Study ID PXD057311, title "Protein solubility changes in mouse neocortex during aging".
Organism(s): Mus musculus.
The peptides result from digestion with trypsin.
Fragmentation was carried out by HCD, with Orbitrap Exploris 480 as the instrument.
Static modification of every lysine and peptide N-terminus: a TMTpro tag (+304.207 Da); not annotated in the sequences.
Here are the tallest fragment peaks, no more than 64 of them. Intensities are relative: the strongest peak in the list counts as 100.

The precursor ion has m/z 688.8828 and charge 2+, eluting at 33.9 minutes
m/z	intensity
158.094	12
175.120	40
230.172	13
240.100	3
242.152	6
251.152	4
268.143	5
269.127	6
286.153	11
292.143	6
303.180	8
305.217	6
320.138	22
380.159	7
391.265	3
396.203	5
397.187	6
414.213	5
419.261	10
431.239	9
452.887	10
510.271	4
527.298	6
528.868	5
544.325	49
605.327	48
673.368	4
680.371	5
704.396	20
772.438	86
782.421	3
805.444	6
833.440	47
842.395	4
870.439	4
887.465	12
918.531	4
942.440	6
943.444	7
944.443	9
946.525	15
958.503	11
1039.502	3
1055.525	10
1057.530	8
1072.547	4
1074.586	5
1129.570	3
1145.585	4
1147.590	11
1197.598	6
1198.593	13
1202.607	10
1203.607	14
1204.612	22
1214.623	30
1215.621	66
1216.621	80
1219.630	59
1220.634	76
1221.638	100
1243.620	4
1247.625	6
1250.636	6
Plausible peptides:
1. NADVELQQR (99%)
Mods: only the fixed ones
Chemical formula: C51[13C]7H98N16[15N]2O20
Precursor error: +9.4 ppm
Bond coverage: 8 of 8
Precursor neutral mass: 1375.751 Da
What each peak is:
158.094	12	y_1-NH3
175.120	40	y_1
230.172	13	?
240.100	3	?
242.152	6	?
251.152	4	?
268.143	5	?
269.127	6	?
286.153	11	y_2-NH3
292.143	6	?
303.180	8	y_2
305.217	6	cleaved tag
320.138	22	?
380.159	7	?
391.265	3	a_1
396.203	5	?
397.187	6	?
414.213	5	y_3-NH3
419.261	10	b_1
431.239	9	y_3
452.887	10	?
510.271	4	?
527.298	6	y_4-NH3
528.868	5	?
544.325	49	y_4
605.327	48	b_3
673.368	4	y_5
680.371	5	precursor-NH3++
704.396	20	b_4
772.438	86	y_6
782.421	3	?
805.444	6	a_5
833.440	47	b_5
842.395	4	?
870.439	4	y_7-NH3
887.465	12	y_7
918.531	4	a_6
942.440	6	?
943.444	7	?
944.443	9	?
946.525	15	b_6
958.503	11	y_8
1039.502	3	?
1055.525	10	?
1057.530	8	?
1072.547	4	?
1074.586	5	b_7
1129.570	3	?
1145.585	4	?
1147.590	11	?
1197.598	6	?
1198.593	13	?
1202.607	10	?
1203.607	14	?
1204.612	22	?
1214.623	30	?
1215.621	66	?
1216.621	80	?
1219.630	59	?
1220.634	76	?
1221.638	100	?
1243.620	4	?
1247.625	6	?
1250.636	6	?